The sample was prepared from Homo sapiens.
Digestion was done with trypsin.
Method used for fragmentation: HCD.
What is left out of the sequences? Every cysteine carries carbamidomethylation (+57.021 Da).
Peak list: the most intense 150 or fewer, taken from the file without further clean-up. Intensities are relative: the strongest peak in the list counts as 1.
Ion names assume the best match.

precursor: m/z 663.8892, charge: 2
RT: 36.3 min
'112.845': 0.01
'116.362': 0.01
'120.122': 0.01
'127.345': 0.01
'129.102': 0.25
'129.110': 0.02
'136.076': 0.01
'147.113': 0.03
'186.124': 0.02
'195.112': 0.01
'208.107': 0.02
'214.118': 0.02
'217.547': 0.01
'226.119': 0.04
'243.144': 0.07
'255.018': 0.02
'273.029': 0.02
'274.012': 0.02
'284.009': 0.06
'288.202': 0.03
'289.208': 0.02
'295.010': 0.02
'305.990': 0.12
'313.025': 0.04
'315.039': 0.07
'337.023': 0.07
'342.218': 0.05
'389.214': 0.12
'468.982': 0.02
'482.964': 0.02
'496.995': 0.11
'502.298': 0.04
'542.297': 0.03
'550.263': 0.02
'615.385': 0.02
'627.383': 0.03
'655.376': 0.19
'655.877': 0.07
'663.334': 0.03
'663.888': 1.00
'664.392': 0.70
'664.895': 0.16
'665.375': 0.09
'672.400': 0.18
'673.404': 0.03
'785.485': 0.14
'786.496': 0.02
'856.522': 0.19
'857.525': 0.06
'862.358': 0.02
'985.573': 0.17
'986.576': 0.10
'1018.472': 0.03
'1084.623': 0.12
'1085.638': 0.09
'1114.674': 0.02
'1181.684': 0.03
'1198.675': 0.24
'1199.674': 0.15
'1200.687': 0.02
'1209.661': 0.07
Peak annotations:
- 147.113: y1
- 389.214: y4
- 502.298: y5
- 615.385: y6
- 672.400: y7
- 785.485: y8
- 856.522: y9
- 985.573: y10
- 1084.623: y11
- 1198.675: y12
- 243.144: b2
- 342.218: b3
- 542.297: b5
- 655.376: b6
- 129.102: y1-H2O
- 226.119: b2-NH3
- 627.383: a6
- 663.888: p++
- 186.124: NV-CO internal
- 214.118: NV internal
- 664.392: p++ isotope
- 664.895: p++ 2nd isotope
- 673.404: y7 isotope
- 857.525: y9 isotope
- 986.576: y10 isotope
- 1199.674: y12 isotope
- 1200.687: y12 2nd isotope
First choice: KNVEAIGLLGGQK, secure, 99%
Modified residues: none
Monoisotopic mass: 1325.7667 Da
Error: -2.1 ppm
Matched intensity: 77%
Protein match: Ubiquitin carboxyl-terminal hydrolase 1 (USP1, O94782)
Location: 661-673
Species: Homo sapiens
Neutral mass: 1325.764 Da
Stretches of unproven order: G10-Q12